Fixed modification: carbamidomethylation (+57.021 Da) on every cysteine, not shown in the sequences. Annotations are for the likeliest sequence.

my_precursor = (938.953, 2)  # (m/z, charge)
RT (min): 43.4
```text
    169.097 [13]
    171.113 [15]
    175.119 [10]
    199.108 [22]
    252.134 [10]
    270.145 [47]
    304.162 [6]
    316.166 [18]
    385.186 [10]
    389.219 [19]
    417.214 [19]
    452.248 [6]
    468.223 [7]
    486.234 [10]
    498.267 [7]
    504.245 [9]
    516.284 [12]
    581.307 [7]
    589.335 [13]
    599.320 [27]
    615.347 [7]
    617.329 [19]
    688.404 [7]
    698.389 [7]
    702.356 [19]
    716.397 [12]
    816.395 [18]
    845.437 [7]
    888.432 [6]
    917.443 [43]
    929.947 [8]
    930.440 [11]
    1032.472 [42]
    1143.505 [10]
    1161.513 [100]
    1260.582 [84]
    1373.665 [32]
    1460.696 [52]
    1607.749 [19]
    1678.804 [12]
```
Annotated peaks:
169.097 internal PA
171.113 a2
175.119 y1
199.108 b2
252.134 b3-H2O
270.145 b3
304.162 y2
316.166 internal PAF
389.219 a4
417.214 b4
486.234 b5-H2O
504.245 b5
516.284 internal PAFSL
589.335 a6
599.320 b6-H2O
615.347 internal PAFSLV
617.329 b6
688.404 a7
698.389 b7-H2O
702.356 y6
716.397 b7
816.395 y7
845.437 b8
888.432 y16 2+
917.443 y8
929.947 parent-H2O 2+
930.440 parent-NH3 2+
1032.472 y9
1143.505 y10-H2O
1161.513 y10
1260.582 y11
1373.665 y12
1460.696 y13
1678.804 y15
Putative IDs:
#1 TPAFSLVEDTNGNQVER (firm, 99%)
Formula: C79H125N23O30
Bonds covered: 13 of 16
Species: Homo sapiens
Neutral mass: 1875.891 Da
Residues whose order the peaks leave open: G12-V15

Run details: The sample was sourced from Homo sapiens. Fragmentation was carried out by HCD.